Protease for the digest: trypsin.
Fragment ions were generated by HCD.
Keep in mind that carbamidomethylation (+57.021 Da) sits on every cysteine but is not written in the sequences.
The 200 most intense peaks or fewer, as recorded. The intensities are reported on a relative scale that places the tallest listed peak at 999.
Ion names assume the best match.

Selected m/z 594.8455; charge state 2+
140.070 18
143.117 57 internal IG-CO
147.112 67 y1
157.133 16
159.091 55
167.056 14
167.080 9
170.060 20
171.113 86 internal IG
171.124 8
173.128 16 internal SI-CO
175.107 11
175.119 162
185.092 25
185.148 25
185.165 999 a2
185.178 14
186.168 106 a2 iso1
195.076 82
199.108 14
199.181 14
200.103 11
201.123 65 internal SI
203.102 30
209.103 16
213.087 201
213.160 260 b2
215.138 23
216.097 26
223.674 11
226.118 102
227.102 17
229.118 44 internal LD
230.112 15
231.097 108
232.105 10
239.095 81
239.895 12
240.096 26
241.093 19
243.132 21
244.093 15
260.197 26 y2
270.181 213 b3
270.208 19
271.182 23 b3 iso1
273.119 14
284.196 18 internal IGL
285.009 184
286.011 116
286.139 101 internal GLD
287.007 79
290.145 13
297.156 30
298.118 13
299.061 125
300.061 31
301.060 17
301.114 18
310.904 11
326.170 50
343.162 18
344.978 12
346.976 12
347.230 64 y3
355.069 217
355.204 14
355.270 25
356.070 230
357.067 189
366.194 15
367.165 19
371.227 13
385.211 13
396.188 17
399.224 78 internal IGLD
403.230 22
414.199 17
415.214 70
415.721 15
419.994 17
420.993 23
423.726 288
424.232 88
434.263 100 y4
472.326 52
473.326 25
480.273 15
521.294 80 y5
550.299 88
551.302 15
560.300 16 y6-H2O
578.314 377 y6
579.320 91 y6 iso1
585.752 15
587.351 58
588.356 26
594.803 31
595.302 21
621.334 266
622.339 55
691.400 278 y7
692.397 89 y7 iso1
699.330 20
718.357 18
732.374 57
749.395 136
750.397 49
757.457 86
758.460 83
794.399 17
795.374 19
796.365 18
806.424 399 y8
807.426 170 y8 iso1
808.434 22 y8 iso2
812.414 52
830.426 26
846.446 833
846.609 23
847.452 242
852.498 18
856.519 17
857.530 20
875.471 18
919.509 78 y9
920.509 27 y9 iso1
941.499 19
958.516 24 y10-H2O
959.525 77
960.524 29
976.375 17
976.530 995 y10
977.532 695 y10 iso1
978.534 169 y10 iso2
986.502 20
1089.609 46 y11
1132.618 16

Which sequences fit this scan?
VIGLDIGSSSIK (99%)

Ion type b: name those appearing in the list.
b2 and b3.

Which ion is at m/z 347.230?
That's y3 at m/z 347.230, in other words the last 3 residues (SIK), charge 1+.

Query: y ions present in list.
y1, y2, y3, y4, y5, y6, y7, y8, y9, y10 and y11.